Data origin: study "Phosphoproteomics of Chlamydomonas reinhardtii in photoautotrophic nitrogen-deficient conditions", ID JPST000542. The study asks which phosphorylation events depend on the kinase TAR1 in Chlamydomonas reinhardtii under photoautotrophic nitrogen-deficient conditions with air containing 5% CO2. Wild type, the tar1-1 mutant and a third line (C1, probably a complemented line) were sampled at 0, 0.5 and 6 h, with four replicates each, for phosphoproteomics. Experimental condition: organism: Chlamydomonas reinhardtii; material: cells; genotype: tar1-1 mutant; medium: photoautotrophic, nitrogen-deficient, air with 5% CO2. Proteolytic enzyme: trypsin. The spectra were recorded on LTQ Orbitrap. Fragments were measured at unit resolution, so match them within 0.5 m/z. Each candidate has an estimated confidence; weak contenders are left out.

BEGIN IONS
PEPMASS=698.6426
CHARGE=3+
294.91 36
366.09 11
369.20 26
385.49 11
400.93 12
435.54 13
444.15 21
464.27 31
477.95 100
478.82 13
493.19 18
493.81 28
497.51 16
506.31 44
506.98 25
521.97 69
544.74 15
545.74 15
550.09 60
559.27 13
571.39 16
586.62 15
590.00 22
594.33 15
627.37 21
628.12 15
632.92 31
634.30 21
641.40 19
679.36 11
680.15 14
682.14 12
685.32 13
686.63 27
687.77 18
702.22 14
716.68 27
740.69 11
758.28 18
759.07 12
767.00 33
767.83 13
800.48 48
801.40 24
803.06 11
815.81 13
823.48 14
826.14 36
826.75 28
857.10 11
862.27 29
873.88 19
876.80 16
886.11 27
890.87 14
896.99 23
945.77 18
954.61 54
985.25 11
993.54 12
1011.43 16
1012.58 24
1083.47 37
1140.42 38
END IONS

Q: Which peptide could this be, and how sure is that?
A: RS(ph)AS(ph)PPAAGGAGPGPGSAAAAAGK
Estimated confidence: firm, 99%
Alternatives: none in contention

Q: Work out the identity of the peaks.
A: y7 at 559.27; y10 at 800.48; y12 at 954.61; y12^2+ at 477.95; y13 at 1011.43; y13^2+ at 506.31; y17^2+ at 634.30; y20^2+ at 767.00; y22^2+ at 886.11; b10 at 1012.58; b11 at 1083.47; b12 at 1140.42; b4-H3PO4 at 464.27; b12-H3PO4^2+ at 521.97; b20-H3PO4^2+ at 826.14; b22-H3PO4^2+ at 896.99; b8-H3PO4^2+ or y10^2+ at 400.93; y10 isotope at 801.40

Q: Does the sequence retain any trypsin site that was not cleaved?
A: 1, located after R1.

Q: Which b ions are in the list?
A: b10, b11 and b12.

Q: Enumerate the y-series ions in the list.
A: y7, y10, y12, y13, y17, y20 and y22.

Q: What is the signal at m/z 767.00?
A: The ion observed at m/z 767.00 is y20^2+. It represents the last 20 residues (PPAAGGAGPGPGSAAAAAGK), charge 2+.